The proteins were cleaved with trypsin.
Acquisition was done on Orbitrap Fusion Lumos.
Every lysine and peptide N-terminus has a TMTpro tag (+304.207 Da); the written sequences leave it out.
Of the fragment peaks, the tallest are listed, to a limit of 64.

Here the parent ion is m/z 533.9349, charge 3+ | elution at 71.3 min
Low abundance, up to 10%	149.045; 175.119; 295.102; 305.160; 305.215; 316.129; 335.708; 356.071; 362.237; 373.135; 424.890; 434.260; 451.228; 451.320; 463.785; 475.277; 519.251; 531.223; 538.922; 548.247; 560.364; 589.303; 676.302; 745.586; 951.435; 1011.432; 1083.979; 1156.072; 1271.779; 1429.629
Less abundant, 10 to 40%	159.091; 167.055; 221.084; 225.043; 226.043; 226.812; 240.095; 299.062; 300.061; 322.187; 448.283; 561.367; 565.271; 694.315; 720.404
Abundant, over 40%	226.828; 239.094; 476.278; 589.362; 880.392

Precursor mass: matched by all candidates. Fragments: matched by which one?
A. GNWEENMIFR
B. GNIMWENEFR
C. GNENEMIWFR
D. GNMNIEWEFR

B, GNIMWENEFR. The matched b and y ions number 4 for A, 11 for B, 4 for C and 5 for D.

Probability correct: 99%
Matched peaks:
- imm. W, 159.091
- y1, 175.119
- y2-NH3, 305.160
- whole tag, 305.215
- int(WE), 316.129
- y2, 322.187
- b1, 362.237
- int(ENE), 373.135
- a2, 448.283
- y3, 451.228
- b2, 476.278
- y4-NH3, 548.247
- a3, 561.367
- y4, 565.271
- b3, 589.362
- y5-H2O, 676.302
- y5, 694.315
- b4, 720.404
- y6, 880.392
- y7, 1011.432